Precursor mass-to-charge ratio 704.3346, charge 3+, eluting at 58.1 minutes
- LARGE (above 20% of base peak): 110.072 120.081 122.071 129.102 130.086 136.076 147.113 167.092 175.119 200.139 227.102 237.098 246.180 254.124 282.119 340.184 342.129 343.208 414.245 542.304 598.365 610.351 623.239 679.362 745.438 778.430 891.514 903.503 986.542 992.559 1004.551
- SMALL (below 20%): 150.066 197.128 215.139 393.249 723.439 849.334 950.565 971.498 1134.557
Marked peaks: {"y1": 147.113, "y2": 246.180, "y3": 393.249, "y3^2": 197.128, "y8": 971.498, "y9": 1134.557, "b2": 282.119, "b5": 623.239, "b7": 849.334, "y1-H2O": 129.102, "y1-NH3": 130.086, "a1": 167.092, "a2": 254.124, "internal PE": 227.102, "internal PED": 342.129, "H immonium": 110.072, "F immonium": 120.081, "Y immonium": 136.076}
First choice: [Carbamidomethyl]-HSPEDPEKYSC[Carbamidomethyl]FALFVK - 0.40 or H[Carbamidomethyl]SPEDPEKYSC[Carbamidomethyl]FALFVK - 0.30

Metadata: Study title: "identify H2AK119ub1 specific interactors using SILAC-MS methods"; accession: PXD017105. Sample species: Homo sapiens. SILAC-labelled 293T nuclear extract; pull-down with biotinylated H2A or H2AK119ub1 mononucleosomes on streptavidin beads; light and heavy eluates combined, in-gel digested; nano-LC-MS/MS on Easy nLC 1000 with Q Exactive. Sample conditions: strain: HEK293T; material: nuclear extract pull-down; extract: mononucleosome pull-down, in-gel digest; bait: H2AK119ub1 mononucleosome and unmodified H2A mononucleosome mixed. Proteins were proteolysed with trypsin. Mass spectrometer: Q Exactive. Fragmentation method: HCD.